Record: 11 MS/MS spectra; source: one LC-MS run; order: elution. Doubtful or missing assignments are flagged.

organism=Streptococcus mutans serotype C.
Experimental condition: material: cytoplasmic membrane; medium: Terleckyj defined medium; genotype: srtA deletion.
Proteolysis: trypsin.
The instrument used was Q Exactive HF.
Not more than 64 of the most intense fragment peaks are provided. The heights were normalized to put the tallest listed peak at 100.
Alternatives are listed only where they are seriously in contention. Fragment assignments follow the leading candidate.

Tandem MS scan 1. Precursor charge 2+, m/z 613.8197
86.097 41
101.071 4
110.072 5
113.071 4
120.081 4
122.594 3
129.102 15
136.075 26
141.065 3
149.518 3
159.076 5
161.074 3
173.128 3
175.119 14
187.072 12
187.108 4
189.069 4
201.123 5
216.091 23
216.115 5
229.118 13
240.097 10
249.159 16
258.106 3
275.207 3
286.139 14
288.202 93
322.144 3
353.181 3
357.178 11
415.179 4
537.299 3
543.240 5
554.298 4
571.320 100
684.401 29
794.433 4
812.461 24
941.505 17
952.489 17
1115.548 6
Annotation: {"175.119": "y(1) +R", "288.202": "y(2) +I", "571.320": "y(5) +PAD", "684.401": "y(6) +I", "812.461": "y(7) +Q", "941.505": "y(8) +E", "187.072": "b(2) +AD", "286.139": "b(3) +V", "415.179": "b(4) +E", "543.240": "b(5) +Q", "554.298": "y(5)-NH3", "159.076": "a(2)", "201.123": "VE-CO internal", "229.118": "VE internal", "240.097": "EQ-H2O internal", "258.106": "EQ internal", "357.178": "VEQ internal", "86.097": "imm(L/I)", "101.071": "imm(Q)"}
Candidates:
1. ADVEQIPADIR, 0.99
Monoisotopic mass: 1225.6303 Da
Cleavages seen: 7 of 10
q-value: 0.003
Species: Streptococcus mutans
Precursor neutral mass: 1225.625 Da

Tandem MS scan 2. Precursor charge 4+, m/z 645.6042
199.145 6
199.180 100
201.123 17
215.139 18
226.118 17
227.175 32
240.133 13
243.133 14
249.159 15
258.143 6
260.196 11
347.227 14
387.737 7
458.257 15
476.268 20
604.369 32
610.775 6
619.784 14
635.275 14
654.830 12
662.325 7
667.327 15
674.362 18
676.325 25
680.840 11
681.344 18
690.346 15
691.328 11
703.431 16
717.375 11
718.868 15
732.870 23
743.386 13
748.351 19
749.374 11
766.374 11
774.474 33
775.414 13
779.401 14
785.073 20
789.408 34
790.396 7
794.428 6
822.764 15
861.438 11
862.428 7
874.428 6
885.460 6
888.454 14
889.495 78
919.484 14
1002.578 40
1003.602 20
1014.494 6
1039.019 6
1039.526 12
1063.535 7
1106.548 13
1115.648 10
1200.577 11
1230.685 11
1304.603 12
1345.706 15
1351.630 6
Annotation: {"1002.578": "y(9)", "1115.648": "y(10) +I", "862.428": "b(15)^2+", "201.123": "a(2)", "258.143": "a(3)"}
Candidates:
1. DLGATDWQTFTKVIFPLSLNGVR isolated at M+1, 0.45
Precursor neutral mass: 2578.388 Da (M+1 peak)

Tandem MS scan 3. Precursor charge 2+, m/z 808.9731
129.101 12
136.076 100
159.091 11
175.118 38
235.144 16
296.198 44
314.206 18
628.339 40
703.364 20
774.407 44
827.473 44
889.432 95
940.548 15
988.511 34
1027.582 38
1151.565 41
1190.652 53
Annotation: {"175.118": "y(1) +R", "628.339": "y(5)", "827.473": "y(7) +AK", "940.548": "y(8) +L", "1027.582": "y(9) +S", "1190.652": "y(10) +Y", "314.206": "b(3) +LSL", "296.198": "b(3)-H2O", "136.076": "imm(Y)"}
Candidates:
1. LSLLYSLAKPLNQ[+0.9840]R, 0.85
2. LSLLYSLAKPLN[+0.9840]QR, 0.10
The doubt is over which residue is modified.
Monoisotopic mass: 1615.9297 Da
Cleavages seen: 7 of 13
Species: Streptococcus mutans
Precursor neutral mass: 1615.932 Da

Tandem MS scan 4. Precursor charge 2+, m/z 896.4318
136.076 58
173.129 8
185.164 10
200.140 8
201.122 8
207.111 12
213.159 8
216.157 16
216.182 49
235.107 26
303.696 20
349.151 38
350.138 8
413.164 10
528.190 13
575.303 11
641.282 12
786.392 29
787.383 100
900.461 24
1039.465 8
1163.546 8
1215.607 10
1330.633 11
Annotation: {"575.303": "y(5)", "787.383": "y(7) +PD", "900.461": "y(8) +I", "1215.607": "y(11) +DTV", "1330.633": "y(12) +D", "235.107": "b(2) +YA", "349.151": "b(3) +N", "207.111": "a(2)", "173.129": "TV-CO internal", "185.164": "VI-CO internal", "201.122": "TV internal", "213.159": "VI internal", "413.164": "PDAE internal", "528.190": "PDAEN[+0.9840] internal", "136.076": "imm(Y)"}
Candidates:
1. YANLDDTVIPDAEN[+0.9840]LK, 0.80
Precursor neutral mass: 1790.849 Da

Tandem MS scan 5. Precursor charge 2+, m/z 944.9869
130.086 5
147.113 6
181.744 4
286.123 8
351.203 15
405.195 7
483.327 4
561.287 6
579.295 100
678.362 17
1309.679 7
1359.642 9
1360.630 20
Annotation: {"147.113": "y(1) +K", "351.203": "y(3) +GF", "579.295": "y(5) +PM", "678.362": "y(6) +V", "1359.642": "y(12)", "1309.679": "b(12)", "130.086": "y(1)-NH3", "286.123": "PMG internal"}
Candidates:
1. KSVTIGFDNTFVPMGFK isolated at M+1, 0.90
Monoisotopic mass: 1886.9601 Da
Cleavages seen: 5 of 16
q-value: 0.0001
Species: Streptococcus mutans
Precursor neutral mass: 1887.959 Da (M+1 peak)

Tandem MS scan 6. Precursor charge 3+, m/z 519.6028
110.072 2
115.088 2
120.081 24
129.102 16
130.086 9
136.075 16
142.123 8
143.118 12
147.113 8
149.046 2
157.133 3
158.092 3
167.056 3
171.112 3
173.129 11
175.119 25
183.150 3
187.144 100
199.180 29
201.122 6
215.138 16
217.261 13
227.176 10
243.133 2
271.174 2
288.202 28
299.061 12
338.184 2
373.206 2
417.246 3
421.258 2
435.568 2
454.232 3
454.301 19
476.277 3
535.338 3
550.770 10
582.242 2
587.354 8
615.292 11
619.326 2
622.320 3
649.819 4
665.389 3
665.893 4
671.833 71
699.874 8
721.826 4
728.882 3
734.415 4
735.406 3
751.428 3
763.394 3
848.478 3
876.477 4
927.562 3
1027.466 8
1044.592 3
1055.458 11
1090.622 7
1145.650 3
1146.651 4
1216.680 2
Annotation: {"175.119": "y(1) +R", "288.202": "y(2) +L", "417.246": "y(3) +E", "587.354": "y(5) +GL", "734.415": "y(6) +F", "550.770": "y(9)^2+ +NTE[+21.9819]", "615.292": "y(10)^2+ +E", "671.833": "y(11)^2+ +L", "215.138": "b(2) +TI", "1027.466": "b(9)", "158.092": "y(1)-NH3", "271.174": "y(2)-NH3", "187.144": "a(2)", "143.118": "GL-CO internal", "171.112": "GL internal", "199.180": "IL-CO internal", "227.176": "IL internal", "243.133": "LE internal", "120.081": "imm(F)"}
Candidates:
1. TILENTEFGLELR, carrying a sodium ion in place of a proton (+21.982 Da) at an undetermined site, 0.90
Species: Streptococcus mutans
Precursor neutral mass: 1555.787 Da

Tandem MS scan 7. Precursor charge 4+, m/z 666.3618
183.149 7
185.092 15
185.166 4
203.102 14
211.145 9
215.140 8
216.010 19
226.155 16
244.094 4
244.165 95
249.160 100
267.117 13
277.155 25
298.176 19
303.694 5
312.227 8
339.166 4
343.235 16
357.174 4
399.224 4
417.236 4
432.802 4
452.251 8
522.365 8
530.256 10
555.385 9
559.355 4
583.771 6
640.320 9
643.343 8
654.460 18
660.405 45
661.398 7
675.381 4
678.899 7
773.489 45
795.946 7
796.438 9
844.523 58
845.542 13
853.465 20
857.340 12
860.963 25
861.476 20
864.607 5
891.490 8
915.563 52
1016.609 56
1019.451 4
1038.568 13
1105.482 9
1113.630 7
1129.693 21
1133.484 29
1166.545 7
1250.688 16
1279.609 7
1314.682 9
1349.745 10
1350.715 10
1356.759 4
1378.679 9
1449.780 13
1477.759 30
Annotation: nothing assigned
Candidates: none found
Precursor neutral mass: 2661.418 Da

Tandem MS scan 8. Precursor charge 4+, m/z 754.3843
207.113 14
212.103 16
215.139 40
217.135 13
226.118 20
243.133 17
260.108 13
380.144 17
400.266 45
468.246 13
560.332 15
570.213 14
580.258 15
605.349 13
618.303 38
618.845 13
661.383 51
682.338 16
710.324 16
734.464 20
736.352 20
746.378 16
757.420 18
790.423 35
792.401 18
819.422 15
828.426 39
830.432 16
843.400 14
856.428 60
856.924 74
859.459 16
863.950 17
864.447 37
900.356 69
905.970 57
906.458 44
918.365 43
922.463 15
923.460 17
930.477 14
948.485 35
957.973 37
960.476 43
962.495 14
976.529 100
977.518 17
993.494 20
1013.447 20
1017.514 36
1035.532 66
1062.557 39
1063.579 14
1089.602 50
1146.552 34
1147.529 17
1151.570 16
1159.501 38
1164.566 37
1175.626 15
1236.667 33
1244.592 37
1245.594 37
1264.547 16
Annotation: {"560.332": "y(5)", "661.383": "y(6) +T", "790.423": "y(7) +E", "948.485": "y(9) +GT", "1035.532": "y(10) +S", "1164.566": "y(11) +E", "746.378": "y(14)^2+ +DVI", "962.495": "y(27)^3+", "859.459": "b(8)", "819.422": "b(15)^2+", "930.477": "y(9)-H2O", "1017.514": "y(10)-H2O", "1146.552": "y(11)-H2O", "1147.529": "y(11)-NH3", "380.144": "YTD internal"}
Candidates:
1. QKGVDFLAQGTLYTDVIESGTETAQTIK isolated at M+1, 0.70
2. QKGVDFLAQ[+0.9840]GTLYTDVIESGTETAQTIK, 0.15
The 1 Da shift has two readings: isotope or deamidation.
Species: Streptococcus mutans
Precursor neutral mass: 3013.508 Da (M+1 peak)

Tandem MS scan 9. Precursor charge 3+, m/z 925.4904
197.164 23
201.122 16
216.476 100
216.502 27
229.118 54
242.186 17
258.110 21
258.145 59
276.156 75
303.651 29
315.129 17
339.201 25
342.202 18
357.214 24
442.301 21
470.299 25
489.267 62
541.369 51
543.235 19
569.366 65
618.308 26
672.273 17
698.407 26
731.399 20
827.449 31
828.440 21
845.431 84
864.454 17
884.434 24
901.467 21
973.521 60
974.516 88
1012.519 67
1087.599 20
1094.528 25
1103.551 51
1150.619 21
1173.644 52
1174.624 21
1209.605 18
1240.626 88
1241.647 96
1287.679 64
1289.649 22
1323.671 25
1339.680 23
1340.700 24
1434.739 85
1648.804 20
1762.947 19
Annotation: {"276.156": "y(2) +EK", "489.267": "y(4) +NV", "618.308": "y(5) +E", "731.399": "y(6) +I", "845.431": "y(7) +N", "973.521": "y(8) +K", "1173.644": "y(10) +SL", "1762.947": "y(15)", "974.516": "y(17)^2+ +GQ", "1103.551": "y(19)^2+ +EE", "1209.605": "y(21)^2+ +LV", "1323.671": "y(23)^2+ +LD", "242.186": "b(2) +KL", "357.214": "b(3) +D", "470.299": "b(4) +L", "569.366": "b(5) +V", "698.407": "b(6) +E", "827.449": "b(7) +E", "1012.519": "b(9) +GQ", "1240.626": "b(11) +LD", "901.467": "b(16)^2+", "258.145": "y(2)-H2O", "1094.528": "y(19)-H2O^2+", "339.201": "b(3)-H2O", "1241.647": "b(22)-NH3^2+", "442.301": "a(4)", "541.369": "a(5)", "201.122": "SL internal", "229.118": "LD internal", "315.129": "EGQ internal", "342.202": "LDL internal"}
Candidates:
1. KLDLVEEGQLDVFN[+0.9840]SLKNIENVEK, 0.30
2. KLDLVEEGQ[+0.9840]LDVFNSLKNIENVEK, 0.15
3. KLDLVEEGQLDVFNSLKNIENVEK isolated at M+1, 0.10
Precursor neutral mass: 2773.449 Da

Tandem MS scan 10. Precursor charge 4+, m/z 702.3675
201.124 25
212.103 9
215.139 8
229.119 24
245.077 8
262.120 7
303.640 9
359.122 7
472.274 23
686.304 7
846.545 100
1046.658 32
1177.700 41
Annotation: {"846.545": "y(7)", "1046.658": "y(9) +SI", "1177.700": "y(10) +M", "229.119": "b(2) +LD", "686.304": "b(6)", "201.124": "a(2)", "212.103": "NP internal", "215.139": "TL internal", "245.077": "DE internal", "262.120": "NF internal", "359.122": "DEN internal"}
Candidates:
1. LDVDENPNTAQNFGIMSIPTLLFKK isolated at M+1, 0.50
Precursor neutral mass: 2805.441 Da (M+1 peak)

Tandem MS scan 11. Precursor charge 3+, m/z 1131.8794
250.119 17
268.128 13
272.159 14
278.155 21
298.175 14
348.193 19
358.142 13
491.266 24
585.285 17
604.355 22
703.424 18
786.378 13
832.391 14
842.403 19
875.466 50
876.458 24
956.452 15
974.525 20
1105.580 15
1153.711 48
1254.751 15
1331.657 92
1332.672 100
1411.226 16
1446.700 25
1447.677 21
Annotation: {"278.155": "y(2) +MK", "491.266": "y(4) +NV", "604.355": "y(5) +L", "703.424": "y(6) +V", "875.466": "y(8) +GD", "974.525": "y(9) +V", "1105.580": "y(10) +M", "1331.657": "y(12) +PE", "1446.700": "y(13) +D", "1332.672": "y(24)^2+", "272.159": "b(3) +SLA", "842.403": "b(8)", "358.142": "PEM internal", "585.285": "PTSALD internal"}
Candidates:
1. SLAMNPDIMLFDEPTSALDPEMVGDVLNVMK isolated at M+1, 0.90
Monoisotopic mass: 3391.6060 Da
Cleavages seen: 12 of 30
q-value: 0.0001
Species: Streptococcus mutans
Precursor neutral mass: 3392.616 Da (M+1 peak)